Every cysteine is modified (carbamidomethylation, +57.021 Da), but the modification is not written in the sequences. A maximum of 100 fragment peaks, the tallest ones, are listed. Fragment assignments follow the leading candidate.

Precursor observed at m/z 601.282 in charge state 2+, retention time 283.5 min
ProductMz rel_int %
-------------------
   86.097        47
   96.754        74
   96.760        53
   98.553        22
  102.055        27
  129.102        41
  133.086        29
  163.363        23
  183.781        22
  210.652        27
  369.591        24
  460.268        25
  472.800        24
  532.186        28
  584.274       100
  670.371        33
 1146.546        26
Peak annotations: [(532.186, "y5"), (670.371, "b6"), (86.097, "L/I immonium"), (102.055, "E immonium")]
Interpretation: KLEDALPDGED
Estimated probability: 0.60
Precursor neutral mass: 1200.549 Da

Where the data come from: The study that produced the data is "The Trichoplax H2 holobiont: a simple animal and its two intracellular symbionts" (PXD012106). Sample from Trichoplax sp. H2. Digestion was done with trypsin. Acquisition: HCD on Q Exactive.